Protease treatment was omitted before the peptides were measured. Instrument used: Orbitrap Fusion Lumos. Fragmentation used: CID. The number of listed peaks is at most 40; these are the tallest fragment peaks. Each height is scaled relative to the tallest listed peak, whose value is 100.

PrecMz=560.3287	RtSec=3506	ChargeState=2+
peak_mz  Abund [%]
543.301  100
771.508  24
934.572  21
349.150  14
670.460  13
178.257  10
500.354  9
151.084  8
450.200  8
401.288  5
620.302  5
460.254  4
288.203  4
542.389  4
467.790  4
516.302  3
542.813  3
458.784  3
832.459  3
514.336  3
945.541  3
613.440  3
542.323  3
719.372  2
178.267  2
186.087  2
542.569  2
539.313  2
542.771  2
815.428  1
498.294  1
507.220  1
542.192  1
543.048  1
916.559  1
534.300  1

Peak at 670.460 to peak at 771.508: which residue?
The gap equals 101.048 and corresponds to threonine (T), which has a residue mass of 101.048.

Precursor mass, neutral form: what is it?
In daltons, 1118.643, from (m/z − 1.00728) × 2.

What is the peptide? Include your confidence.
- NAYTGIVLLR | almost certain, 99%

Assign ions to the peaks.
288.203,y2
401.288,y3
500.354,y4
613.440,y5
670.460,y6
771.508,y7
934.572,y8
467.790,y8^2
186.087,b2
349.150,b3
450.200,b4
507.220,b5
620.302,b6
719.372,b7
832.459,b8
945.541,b9
916.559,y8-H2O
458.784,y8-H2O^2
815.428,b8-NH3

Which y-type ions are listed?
y2, y3, y4, y5, y6, y7 and y8.